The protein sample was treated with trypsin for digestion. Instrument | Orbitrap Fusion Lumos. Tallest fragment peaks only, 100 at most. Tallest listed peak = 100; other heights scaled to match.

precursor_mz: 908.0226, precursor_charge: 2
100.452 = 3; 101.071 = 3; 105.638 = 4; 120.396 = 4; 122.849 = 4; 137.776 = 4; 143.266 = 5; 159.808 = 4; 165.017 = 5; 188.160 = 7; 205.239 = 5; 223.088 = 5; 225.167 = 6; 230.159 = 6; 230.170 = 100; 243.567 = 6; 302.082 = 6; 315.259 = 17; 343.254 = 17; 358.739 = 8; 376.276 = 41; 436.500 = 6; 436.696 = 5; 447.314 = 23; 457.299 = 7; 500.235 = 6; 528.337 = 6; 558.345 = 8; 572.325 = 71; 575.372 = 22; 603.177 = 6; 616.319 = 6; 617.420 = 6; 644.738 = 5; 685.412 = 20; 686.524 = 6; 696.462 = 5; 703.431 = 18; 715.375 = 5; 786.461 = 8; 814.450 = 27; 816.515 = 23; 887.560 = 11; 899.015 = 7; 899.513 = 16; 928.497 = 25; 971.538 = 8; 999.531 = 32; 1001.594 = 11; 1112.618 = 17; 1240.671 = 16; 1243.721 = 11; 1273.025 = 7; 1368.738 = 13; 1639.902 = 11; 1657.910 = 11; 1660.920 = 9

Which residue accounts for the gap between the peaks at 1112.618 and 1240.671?
The observed gap, 128.053, agrees with the residue mass of glutamine (Q), 128.059.

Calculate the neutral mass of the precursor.
1814.031 Da. Working: subtract the proton mass 1.00728 from the m/z, then multiply by 2.

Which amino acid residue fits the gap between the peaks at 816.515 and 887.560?
For a gap of 71.045, the match is alanine (A), with residue mass 71.037.

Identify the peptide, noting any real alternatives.
- [TMT6plex]-QAAELEGALQQAK[TMT6plex]	very high, 99%

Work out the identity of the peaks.
376.28 [y1], 447.31 [y2], 575.37 [y3], 703.43 [y4], 816.52 [y5], 887.56 [y6], 928.50 [b7], 999.53 [b8], 1112.62 [b9], 1240.67 [b10], 1368.74 [b11], 558.35 [y3-NH3], 971.54 [a8], 899.02 [precursor-H2O(2+)], 899.51 [precursor-NH3(2+)], 101.07 [Q immonium], 230.17 [tag ion]

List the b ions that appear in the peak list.
b7, b8, b9, b10 and b11.

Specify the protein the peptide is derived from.
Keratin 84 (KRT84, A0A8I3PWA5), residues 391 to 403.

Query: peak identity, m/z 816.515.
m/z 816.515 is assigned as y5, that is, the last 5 residues (LQQAK), charge 1+.

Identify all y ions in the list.
y1, y2, y3, y4, y5 and y6.